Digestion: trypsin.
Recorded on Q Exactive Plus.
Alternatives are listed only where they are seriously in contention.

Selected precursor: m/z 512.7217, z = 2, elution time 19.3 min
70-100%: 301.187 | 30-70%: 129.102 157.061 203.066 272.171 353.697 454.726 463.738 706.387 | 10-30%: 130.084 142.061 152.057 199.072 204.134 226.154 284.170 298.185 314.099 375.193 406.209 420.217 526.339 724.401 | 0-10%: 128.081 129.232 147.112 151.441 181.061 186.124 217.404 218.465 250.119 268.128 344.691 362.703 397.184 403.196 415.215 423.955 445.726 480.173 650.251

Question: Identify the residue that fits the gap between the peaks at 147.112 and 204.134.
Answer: The step is 57.022; glycine (G) has residue mass 57.021 and matches it.

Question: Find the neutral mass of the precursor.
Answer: Neutral mass = 2 × (m/z − 1.00728) = 1023.429 Da.

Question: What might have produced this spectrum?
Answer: SDES[Phospho]PKPGK [high]

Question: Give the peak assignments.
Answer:
129.102	y1-H2O
130.084	y1-NH3
147.112	y1
186.124	y2-H2O
203.066	b2
204.134	y2
298.185	y6-H3PO4(2+)
301.187	y3
314.099	b3-H2O
362.703	y7-H3PO4(2+)
420.217	y8-H3PO4(2+)
526.339	y5
724.401	y7-H3PO4

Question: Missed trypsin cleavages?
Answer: Zero missed sites.

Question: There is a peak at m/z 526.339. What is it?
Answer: Peak m/z 526.339 -> y5: the last 5 residues (PKPGK), charge 1+.

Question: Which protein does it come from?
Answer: Anillin (ANLN, Q9NQW6), residues 639 to 647.